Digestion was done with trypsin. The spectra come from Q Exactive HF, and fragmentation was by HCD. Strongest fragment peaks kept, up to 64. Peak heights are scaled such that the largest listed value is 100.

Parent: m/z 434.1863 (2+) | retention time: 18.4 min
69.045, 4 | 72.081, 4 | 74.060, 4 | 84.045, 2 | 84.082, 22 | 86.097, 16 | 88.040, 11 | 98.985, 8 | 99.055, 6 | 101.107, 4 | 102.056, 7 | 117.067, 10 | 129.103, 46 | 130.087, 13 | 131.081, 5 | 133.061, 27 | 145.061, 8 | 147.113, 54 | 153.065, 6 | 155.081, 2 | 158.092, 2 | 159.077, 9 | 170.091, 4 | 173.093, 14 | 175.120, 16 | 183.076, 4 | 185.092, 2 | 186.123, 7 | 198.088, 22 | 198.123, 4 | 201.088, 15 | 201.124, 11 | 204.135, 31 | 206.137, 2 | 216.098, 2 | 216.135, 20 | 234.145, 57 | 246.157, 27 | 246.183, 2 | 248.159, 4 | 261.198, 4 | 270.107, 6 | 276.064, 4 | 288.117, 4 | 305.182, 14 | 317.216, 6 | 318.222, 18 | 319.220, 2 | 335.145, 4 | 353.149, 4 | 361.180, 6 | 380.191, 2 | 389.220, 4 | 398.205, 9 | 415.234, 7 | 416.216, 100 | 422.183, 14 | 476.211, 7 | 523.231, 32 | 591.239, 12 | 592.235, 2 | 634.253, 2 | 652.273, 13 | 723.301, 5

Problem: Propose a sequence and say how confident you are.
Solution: GSAETSC[Carbamidomethyl]R 99%

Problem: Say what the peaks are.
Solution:
y(1) 175.120
y(2) 335.145
y(3) 422.183
y(4) 523.231
y(5) 652.273
y(6) 723.301
b(2) 145.061
b(3) 216.098
y(1)-NH3 158.092
y(5)-H2O 634.253
y(6)-H2O^2 353.149
b(3)-H2O 198.088
a(2) 117.067
imm T 74.060
imm E-H2O 84.045
imm E 102.056

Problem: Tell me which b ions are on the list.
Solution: b2 and b3.

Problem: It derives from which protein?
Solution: Titin (sls, Q9I7U4), residues 17549 to 17556.

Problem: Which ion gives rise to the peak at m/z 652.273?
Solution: What appears at m/z 652.273 is y(5), namely the last 5 residues (ETSCR), charge 1+.